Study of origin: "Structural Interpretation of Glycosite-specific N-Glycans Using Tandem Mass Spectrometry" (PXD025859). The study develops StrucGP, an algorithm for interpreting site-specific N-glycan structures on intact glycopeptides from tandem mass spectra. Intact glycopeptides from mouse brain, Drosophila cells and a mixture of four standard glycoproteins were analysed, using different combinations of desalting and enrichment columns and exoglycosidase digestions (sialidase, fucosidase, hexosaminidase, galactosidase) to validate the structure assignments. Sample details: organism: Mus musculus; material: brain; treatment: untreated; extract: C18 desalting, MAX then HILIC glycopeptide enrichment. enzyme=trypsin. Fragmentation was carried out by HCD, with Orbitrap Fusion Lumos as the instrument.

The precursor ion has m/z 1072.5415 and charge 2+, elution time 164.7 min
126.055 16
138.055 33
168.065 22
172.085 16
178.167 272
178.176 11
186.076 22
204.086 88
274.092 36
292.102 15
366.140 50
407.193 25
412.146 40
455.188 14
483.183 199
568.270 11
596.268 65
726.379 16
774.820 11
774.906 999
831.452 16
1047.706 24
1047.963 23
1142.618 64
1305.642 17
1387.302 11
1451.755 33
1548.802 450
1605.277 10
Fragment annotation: 1142.62 y10+; 1451.76 y13+; 726.38 y13++; 1548.80 y14+; 774.91 y14++; 831.45 y15++; 412.15 b4+; 483.18 b5+; 596.27 b6+; 455.19 a5+; 568.27 a6+; 407.19 PPPD internal
Rank 1: [Gln->pyro-Glu]-QGQDAIPPPDPGEQIFNLPK
Chance of being right: 85%
Other contenders: something else, 15%
Modified residues: cyclisation to pyroglutamate on the N-terminus
Chemical formula: C97H146N24O31
Monoisotopic mass: 2143.0586 Da
Intensity explained: 74%
Bonds covered: 5 of 19
Observed mass: 2143.068 Da
Residues the ladder does not order: Q1-D4, P8-D10, P11-K20